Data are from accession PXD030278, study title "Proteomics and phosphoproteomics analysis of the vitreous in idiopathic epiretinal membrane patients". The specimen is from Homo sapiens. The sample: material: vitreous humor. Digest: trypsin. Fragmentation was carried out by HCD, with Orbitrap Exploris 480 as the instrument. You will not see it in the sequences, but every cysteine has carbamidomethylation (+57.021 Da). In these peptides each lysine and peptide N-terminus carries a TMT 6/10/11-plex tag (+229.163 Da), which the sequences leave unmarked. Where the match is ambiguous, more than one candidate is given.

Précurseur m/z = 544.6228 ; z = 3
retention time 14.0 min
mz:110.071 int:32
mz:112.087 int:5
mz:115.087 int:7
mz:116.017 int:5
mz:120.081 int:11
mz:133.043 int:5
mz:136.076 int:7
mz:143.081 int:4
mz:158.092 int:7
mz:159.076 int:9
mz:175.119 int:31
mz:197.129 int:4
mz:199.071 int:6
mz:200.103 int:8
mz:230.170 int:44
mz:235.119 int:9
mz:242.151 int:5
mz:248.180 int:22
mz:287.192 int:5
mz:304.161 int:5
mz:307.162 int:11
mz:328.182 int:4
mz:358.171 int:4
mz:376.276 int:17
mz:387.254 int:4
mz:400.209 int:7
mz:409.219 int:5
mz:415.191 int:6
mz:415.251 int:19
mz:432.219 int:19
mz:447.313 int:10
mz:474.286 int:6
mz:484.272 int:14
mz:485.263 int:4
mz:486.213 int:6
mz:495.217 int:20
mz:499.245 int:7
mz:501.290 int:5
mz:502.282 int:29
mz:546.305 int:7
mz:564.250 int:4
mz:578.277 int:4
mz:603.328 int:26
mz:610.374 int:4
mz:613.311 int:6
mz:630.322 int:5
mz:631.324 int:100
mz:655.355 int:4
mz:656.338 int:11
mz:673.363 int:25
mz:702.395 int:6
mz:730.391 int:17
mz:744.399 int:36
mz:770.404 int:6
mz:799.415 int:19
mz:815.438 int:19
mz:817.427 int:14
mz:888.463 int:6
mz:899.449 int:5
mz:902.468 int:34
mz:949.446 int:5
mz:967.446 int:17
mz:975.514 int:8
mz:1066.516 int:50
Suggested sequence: GQSEVSAAQLQER 99%
Modifications: only the fixed ones
Elemental formula: C64[13C]4H115N20[15N]O25
Calculated monoisotopic mass: 1630.8478 Da
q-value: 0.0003
Protein match: Growth arrest-specific protein 6 (GAS6, Q14393)
Protein positions: 595-607
Organism: Homo sapiens
Ion assignments: {"175.119": "y1", "304.161": "y2", "432.219": "y3", "673.363": "y5", "744.399": "y6", "815.438": "y7", "902.468": "y8", "287.192": "b1", "415.251": "b2", "502.282": "b3", "631.324": "b4", "730.391": "b5", "817.427": "b6", "888.463": "b7", "158.092": "y1-17", "415.191": "y3-17", "655.355": "y5-18", "656.338": "y5-17", "328.182": "y5-18^2", "484.272": "b3-18", "613.311": "b4-18", "799.415": "b6-18", "387.254": "a2", "474.286": "a3", "603.328": "a4", "702.395": "a5", "115.087": "internal AA-28", "143.081": "internal AA", "159.076": "internal SA", "200.103": "internal AQ", "242.151": "internal QL", "358.171": "internal SAAQ", "112.087": "imm(R-17)", "230.170": "cleaved tag"}